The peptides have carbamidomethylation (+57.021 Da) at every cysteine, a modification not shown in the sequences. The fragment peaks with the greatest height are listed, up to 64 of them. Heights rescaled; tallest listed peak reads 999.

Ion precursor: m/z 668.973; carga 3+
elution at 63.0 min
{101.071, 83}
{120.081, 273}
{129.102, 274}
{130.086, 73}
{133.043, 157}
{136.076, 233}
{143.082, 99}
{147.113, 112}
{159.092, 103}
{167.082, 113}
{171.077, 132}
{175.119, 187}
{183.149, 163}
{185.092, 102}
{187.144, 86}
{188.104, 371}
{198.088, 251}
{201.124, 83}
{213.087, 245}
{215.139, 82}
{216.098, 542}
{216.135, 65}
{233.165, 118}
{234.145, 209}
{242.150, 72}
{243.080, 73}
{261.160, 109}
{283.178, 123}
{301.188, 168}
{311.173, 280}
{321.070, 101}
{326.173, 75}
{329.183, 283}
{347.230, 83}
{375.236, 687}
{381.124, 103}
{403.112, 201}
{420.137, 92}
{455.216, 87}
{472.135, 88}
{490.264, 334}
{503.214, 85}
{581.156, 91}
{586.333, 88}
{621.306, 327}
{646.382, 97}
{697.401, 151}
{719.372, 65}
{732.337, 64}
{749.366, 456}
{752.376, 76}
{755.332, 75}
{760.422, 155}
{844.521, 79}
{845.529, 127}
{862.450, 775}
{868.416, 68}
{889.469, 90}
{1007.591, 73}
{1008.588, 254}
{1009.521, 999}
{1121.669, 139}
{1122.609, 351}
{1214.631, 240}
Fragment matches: 147.113 is y1+, 234.145 is y2+, 347.230 is y3+, 646.382 is y6+, 760.422 is y7+, 889.469 is y8+, 1214.631 is y11+, 581.156 is b4+, 129.102 is y1-H2O+, 130.086 is y1-NH3+, 216.135 is y2-H2O+, 243.080 is b2-H2O+, 403.112 is b3-H2O+, 133.043 is imm. C(cam)
Best candidate: EMCCPIPDLENGEIISK (90%)
Intensity explained: 16%; Bond coverage: 8 of 16; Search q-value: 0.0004; Protein match: C4b-binding protein alpha chain isoform X1 (C4BPA, A0A6J2ESF8); Protein positions: 393-409; Order not shown by the fragments: E1-C4, P5-I6, P7-L9, G12-I14

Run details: Source organism: Zalophus californianus. Conditions of this sample: material: plasma, undepleted. Protease: trypsin. The measurements were made on Orbitrap Fusion Lumos.